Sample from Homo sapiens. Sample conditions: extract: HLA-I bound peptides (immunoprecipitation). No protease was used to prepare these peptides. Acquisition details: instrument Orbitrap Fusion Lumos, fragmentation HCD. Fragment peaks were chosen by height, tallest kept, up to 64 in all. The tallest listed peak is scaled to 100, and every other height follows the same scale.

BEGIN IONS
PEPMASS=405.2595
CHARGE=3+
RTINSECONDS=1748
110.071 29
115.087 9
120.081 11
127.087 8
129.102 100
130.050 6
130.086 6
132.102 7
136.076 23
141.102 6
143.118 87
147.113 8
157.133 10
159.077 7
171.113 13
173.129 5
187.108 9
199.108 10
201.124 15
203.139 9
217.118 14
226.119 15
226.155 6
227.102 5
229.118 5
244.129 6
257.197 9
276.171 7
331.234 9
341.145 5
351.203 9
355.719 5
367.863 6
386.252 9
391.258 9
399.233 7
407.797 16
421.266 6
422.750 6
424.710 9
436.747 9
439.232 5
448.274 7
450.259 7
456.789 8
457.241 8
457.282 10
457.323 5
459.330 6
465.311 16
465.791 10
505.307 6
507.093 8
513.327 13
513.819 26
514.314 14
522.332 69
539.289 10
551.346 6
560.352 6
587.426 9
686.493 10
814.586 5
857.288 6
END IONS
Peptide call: GLNDKVKKKAL
Match confidence: confident, 99%
Monoisotopic mass: 1212.7554 Da
Backbone bonds with an ion: 10 of 10
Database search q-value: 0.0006
Protein: Trifunctional enzyme subunit alpha, mitochondrial (HADHA, P40939)
Protein's organism: Homo sapiens
Order taken from the database: none
Identified fragments: 132.102 (y1), 203.139 (y2), 331.234 (y3), 459.330 (y4), 587.426 (y5), 686.493 (y6), 814.586 (y7), 407.797 (y7++), 465.311 (y8++), 522.332 (y9++), 386.252 (y10+++), 171.113 (b2), 513.327 (y9-H2O++), 513.819 (y9-NH3++), 143.118 (a2), 457.241 (internal NDKV)